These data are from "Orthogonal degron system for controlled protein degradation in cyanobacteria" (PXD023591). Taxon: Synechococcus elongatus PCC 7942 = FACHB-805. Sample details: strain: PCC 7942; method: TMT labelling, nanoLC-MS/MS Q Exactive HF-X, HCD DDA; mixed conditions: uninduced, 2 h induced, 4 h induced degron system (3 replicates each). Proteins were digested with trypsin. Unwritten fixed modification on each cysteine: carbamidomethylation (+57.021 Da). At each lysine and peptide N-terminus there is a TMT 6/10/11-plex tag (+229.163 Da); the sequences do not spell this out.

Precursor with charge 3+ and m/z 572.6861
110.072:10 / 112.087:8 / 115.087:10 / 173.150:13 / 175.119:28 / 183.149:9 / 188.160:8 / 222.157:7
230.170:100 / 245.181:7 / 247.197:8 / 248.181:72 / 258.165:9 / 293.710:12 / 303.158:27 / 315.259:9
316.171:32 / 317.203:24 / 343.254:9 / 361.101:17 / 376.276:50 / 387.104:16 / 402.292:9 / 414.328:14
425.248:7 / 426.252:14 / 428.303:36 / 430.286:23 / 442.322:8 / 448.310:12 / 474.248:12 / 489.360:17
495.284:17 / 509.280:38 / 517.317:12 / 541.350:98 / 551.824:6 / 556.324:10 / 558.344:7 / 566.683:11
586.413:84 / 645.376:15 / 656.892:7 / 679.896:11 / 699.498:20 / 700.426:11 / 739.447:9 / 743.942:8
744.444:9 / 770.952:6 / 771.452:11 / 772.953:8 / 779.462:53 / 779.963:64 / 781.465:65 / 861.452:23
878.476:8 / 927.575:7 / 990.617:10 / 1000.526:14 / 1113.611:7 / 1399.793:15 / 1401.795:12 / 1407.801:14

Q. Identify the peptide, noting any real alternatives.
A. SLSQTDRLPIK - 0.99

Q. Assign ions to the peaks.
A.
112.087 → R-NH3 immonium
230.170 → cleaved tag
245.181 → y_2²⁺
293.710 → y_3²⁺
317.203 → b_1
376.276 → y_1
402.292 → a_2
428.303 → y_5²⁺
430.286 → b_2
489.360 → y_2
509.280 → b_7²⁺
517.317 → b_3
566.683 → p-H2O³⁺
586.413 → y_3
645.376 → b_4
699.498 → y_4
700.426 → y_10²⁺
861.452 → b_6
1000.526 → b_7-NH3
1113.611 → b_8-NH3